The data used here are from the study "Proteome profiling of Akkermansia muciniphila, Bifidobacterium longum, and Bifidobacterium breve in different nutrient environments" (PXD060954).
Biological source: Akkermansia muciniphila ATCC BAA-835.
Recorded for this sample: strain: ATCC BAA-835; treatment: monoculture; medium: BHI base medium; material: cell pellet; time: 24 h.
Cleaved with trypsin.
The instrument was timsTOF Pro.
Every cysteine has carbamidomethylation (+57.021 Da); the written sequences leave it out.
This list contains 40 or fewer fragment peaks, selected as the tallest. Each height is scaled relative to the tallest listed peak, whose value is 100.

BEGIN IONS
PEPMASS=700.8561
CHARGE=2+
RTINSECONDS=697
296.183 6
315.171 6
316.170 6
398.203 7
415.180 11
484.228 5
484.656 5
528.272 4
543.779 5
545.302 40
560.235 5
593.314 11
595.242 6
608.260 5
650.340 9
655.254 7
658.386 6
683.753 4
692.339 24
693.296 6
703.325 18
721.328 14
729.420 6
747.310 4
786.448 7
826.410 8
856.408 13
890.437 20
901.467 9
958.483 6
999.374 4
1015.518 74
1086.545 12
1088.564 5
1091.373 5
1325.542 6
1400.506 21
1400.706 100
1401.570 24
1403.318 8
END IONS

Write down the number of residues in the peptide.
Length: 15 residues.

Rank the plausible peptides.
TNVAGGN(deam)GAIGNLNK
Chance of being right: 0.98

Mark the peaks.
545.302 is y5, 658.386 is y6, 729.420 is y7, 786.448 is y8, 901.467 is y9, 958.483 is y10, 1015.518 is y11, 1086.545 is y12, 543.779 is y12++, 593.314 is y13++, 650.340 is y14++, 315.171 is b3, 856.408 is b10, 528.272 is y5-NH3, 692.339 is p-NH3++, 1400.706 is p

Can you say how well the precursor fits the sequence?
The calculated m/z equals 700.8601; accordingly, the error equals -5.6 ppm.

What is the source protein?
Restriction modification system DNA specificity domain (Amuc_1914, B2UNL1), residues 141 to 155.

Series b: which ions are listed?
b3 and b10.

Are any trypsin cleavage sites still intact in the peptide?
There are none.